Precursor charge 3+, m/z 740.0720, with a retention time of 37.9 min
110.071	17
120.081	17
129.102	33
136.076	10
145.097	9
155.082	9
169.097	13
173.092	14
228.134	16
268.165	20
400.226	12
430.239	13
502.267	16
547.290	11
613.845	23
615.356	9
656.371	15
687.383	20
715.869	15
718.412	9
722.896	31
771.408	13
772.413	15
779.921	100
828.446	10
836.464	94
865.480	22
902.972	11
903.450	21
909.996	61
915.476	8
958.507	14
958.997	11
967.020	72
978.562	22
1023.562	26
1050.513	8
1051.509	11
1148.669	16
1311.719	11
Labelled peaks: 613.85 (y10^2+) | 687.38 (y11^2+ +F) | 722.90 (y12^2+ +A) | 779.92 (y13^2+ +N) | 836.46 (y14^2+ +L) | 910.00 (y15^2+ +F) | 967.02 (y16^2+ +N) | 1023.56 (y17^2+ +L) | 173.09 (b2 +AT) | 547.29 (b5 +LNF) | 865.48 (b15^2+) | 129.10 (y1-18) | 771.41 (y13-17^2+) | 958.51 (y16-17^2+) | 155.08 (b2-18) | 268.17 (b3-18) | 145.10 (a2) | 228.13 (int LN) | 120.08 (Imm-F)
Best hit: ATLNFLNAFPEEIRLRGEK (firm)
Modified residues: none
Chemical formula: C100H160N28O29
Calculated monoisotopic mass: 2217.1906 Da
Precursor mass error: +1.6 ppm
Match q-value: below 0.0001
Source protein: Non-specific serine/threonine protein kinase (Amuc_1769, B2UMN1)
Protein positions: 10-28
Organism: Akkermansia muciniphila
Measured neutral mass: 2217.194 Da

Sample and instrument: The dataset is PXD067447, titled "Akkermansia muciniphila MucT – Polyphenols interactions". Species sampled: Akkermansia muciniphila ATCC BAA-835. The study examines how the gut bacterium Akkermansia muciniphila MucT adapts at the proteome level to dietary proanthocyanidins, with attention to iron acquisition and xenosiderophore uptake. Cultures were grown in basal medium with cranberry PACs, grape skin PACs, urolithin A or a vehicle control, in triplicate, and harvested after 12 and 21 hours. Recorded for this sample: strain: MucT (ATCC BAA-835); material: cells; medium: basal medium; treatment: vehicle control; time: 12 h. Cleaved with trypsin. Spectra were recorded on Orbitrap Exploris 480 using HCD fragmentation.